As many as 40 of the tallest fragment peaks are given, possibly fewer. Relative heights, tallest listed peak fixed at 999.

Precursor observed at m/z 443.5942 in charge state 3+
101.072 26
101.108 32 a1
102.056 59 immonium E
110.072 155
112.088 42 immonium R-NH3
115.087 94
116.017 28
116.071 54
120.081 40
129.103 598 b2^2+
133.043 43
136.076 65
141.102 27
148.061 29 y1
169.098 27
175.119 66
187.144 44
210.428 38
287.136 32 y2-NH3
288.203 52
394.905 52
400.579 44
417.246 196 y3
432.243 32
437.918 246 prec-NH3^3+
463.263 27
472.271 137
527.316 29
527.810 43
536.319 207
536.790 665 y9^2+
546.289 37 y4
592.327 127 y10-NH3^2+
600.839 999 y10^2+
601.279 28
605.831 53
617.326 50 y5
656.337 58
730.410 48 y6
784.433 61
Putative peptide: KKGERLAELRE
Probability correct: 0.99
Modified residues: none
Formula: C56H101N19O18
Error: +2.7 ppm
Share of listed intensity explained: 67%
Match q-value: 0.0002
Order not shown by the fragments: G3-R5, L9-R10

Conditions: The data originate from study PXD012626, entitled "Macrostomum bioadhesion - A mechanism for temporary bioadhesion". The material is from Macrostomum lignano. Sample conditions: strain: DV1; material: tail tissue; extract: deglycosylated. Proteins were digested with Lys-N. The instrument in this experiment was Q Exactive; ions were fragmented by HCD.